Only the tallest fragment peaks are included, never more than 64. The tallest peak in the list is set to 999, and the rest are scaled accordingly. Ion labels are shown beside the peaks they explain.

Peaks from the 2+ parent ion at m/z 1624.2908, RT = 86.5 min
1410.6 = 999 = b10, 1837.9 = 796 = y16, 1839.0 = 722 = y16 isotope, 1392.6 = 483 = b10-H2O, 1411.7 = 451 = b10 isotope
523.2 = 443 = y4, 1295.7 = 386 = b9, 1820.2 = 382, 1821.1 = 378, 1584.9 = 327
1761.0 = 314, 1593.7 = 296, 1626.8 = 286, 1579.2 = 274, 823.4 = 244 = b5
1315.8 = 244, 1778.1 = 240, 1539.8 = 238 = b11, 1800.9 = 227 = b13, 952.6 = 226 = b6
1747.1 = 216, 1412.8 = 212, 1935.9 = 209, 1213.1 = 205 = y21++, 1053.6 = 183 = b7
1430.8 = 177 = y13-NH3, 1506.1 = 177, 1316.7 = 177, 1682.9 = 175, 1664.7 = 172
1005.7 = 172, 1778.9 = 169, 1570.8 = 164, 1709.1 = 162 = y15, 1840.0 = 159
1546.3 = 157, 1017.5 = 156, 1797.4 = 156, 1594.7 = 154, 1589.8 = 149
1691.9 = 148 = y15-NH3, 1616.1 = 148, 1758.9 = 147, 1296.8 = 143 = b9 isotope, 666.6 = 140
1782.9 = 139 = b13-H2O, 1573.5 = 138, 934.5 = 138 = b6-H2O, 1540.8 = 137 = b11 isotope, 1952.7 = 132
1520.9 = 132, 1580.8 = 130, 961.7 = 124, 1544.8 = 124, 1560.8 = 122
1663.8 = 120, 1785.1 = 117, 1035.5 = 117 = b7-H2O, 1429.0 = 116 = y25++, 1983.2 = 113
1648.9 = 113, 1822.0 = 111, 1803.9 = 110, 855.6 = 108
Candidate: [+304.2054]-STNSEETIEDEFNTVLLAVGRDSC[+57.0215]TR
Estimated probability: 0.90
Modified residues: an iTRAQ 8-plex tag on the N-terminus and carbamidomethylation on C24; Molecular formula: C127[13C]7H219N38[15N]O52S; Theoretical neutral mass: 3246.5617 Da; Intensity explained: 47%; Bond coverage: 9 of 25; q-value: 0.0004; Source protein: Thioredoxin reductase 1, cytoplasmic (Txnrd1, O89049); Order taken from the database: T2-E5, I8-E9, F12-N13, T14-D22, S23-R26

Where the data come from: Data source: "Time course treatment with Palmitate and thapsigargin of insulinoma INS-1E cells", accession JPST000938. Taxonomy: Rattus rattus. Peptides were produced with trypsin as the protease. The fragmentation method was CID, and the measurements were made on LTQ Orbitrap Velos. MS2 resolution: low (0.5 m/z tolerance).